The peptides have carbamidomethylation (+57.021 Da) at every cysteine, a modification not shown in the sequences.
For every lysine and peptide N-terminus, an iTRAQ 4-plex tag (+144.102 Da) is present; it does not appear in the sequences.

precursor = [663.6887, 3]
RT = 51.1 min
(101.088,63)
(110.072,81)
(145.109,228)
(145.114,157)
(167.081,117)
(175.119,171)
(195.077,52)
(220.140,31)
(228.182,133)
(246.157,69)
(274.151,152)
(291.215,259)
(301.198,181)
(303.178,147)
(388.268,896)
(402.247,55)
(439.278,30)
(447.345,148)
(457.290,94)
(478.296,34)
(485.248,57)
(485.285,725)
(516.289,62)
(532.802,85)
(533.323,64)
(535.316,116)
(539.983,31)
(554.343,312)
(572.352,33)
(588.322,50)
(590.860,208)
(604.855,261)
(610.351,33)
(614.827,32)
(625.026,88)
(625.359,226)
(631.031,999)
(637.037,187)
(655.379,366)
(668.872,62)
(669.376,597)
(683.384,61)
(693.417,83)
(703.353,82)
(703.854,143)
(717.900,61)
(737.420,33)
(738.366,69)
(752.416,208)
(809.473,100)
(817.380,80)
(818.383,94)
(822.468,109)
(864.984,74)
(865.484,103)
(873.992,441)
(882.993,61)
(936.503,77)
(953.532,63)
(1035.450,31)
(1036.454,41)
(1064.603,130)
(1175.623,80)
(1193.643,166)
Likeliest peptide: EFKENKEPS(+79.97)PK, secure, 99%
Mods: phosphorylation on S9 | Molecular formula: C75[13C]12H142N19[15N]4O27P | Monoisotopic mass: 1988.0467 Da | Precursor mass error: -1.2 ppm | Cleavages seen: 8 of 10 | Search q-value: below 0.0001 | Protein: Unconventional myosin-IXa (Myo9a, Q8C170) | Protein positions: 1824-1834 | Organism: Mus musculus | Measured neutral mass: 1988.044 Da | Stretches of unproven order: F2-K3, E4-N5
Annotation: y1 at 291.22; y2 at 388.27; b1 at 274.15; b3 at 693.42; b5 at 936.50; b6 2+ at 604.86; b7 2+ at 669.38; b8 2+ at 717.90; y3-H3PO4 at 457.29; y4-H3PO4 at 554.34; y5-H3PO4 at 683.38; y6-H3PO4 2+ at 478.30; y7-H3PO4 2+ at 535.32; y10-H3PO4 2+ at 809.47; b9-H3PO4 2+ at 752.42; a1 at 246.16; prec-H3PO4 3+ at 631.03; internal KE at 402.25; internal KEN at 516.29; tag ion at 145.11

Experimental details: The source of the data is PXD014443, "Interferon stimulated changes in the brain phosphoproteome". Species: Mus musculus. Conditions of this sample: material: primary astrocytes; extract: singly phosphorylated peptides; fraction: 2. Cleaved with trypsin. Source instrument: Q Exactive.